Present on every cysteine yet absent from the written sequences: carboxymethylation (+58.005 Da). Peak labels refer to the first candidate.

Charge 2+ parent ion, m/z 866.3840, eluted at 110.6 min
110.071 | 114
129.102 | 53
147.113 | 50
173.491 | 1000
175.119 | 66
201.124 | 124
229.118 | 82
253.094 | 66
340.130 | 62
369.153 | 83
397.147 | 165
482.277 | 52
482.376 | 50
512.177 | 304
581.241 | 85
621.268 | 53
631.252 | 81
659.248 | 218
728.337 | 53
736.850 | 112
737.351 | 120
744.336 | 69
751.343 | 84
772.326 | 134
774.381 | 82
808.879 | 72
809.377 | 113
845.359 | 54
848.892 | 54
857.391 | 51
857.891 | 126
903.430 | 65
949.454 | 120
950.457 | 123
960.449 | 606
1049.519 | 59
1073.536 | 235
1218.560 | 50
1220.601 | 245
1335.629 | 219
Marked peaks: 175.119 -> y1+ | 774.381 -> y6+ | 903.430 -> y7+ | 960.449 -> y8+ | 1073.536 -> y9+ | 1220.601 -> y10+ | 1335.629 -> y11+ | 736.850 -> y12++ | 808.879 -> y14++ | 397.147 -> b4+ | 512.177 -> b5+ | 659.248 -> b6+ | 772.326 -> b7+ | 728.337 -> y12-NH3++ | 369.153 -> a4+ | 631.252 -> a6+ | 744.336 -> a7+ | 857.391 -> precursor-H2O++ | 857.891 -> precursor-NH3++ | 253.094 -> HD internal | 340.130 -> SHD internal | 110.071 -> imm H | 737.351 -> y12++ 13C | 809.377 -> y14++ 13C
Assignment: DGSHDFIGEFTTSYR (confidence 0.99)

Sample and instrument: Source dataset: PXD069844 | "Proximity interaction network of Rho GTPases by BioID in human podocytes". The sample was taken from Homo sapiens. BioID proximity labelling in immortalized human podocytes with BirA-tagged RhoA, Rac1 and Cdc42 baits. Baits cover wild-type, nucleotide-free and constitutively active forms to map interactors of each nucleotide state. The sample: material: immortalized podocytes, streptavidin pulldown; treatment: BioID bait Rac1; genotype: wild type. Protease used: trypsin. The instrument was Orbitrap Fusion.